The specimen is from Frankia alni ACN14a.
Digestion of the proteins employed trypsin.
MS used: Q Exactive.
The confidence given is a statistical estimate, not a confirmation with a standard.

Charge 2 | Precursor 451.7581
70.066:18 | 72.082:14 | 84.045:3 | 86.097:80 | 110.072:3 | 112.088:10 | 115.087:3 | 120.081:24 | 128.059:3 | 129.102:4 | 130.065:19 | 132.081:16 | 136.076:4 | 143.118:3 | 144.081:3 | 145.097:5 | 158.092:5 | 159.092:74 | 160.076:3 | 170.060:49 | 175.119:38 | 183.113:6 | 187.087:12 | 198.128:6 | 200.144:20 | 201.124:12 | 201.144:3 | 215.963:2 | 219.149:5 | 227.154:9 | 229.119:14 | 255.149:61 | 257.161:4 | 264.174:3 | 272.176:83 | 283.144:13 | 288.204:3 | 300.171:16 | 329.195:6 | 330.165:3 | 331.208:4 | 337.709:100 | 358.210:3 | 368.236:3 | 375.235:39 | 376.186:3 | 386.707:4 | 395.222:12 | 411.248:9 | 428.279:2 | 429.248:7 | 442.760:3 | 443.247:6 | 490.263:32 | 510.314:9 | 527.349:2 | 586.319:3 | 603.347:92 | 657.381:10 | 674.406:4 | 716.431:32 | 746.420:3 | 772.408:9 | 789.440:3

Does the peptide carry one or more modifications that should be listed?
No reportable modification.

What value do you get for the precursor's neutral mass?
901.502 Da [(m/z − 1.00728) × 2].

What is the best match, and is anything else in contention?
WLLDTVR
Conf.: almost certain

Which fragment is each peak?
72.082 → immonium V
86.097 → immonium L/I
112.088 → immonium R-NH3
158.092 → y1-NH3
159.092 → immonium W
175.119 → y1
183.113 → TV-H2O internal
201.124 → TV internal
229.119 → LD internal
257.161 → y2-NH3
272.176 → a2
300.171 → b2
330.165 → LDT internal
358.210 → y3-NH3
375.235 → y3
443.247 → prec-NH3^2
490.263 → y4
586.319 → y5-NH3
603.347 → y5
716.431 → y6

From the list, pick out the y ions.
y1, y3, y4, y5 and y6.

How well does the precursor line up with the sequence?
Error -0.6 ppm vs. calculated m/z 451.7584.

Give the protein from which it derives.
Transcriptional accessory protein (FRAAL0492, Q0RTD4), residues 283 to 289.

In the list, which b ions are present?
b2.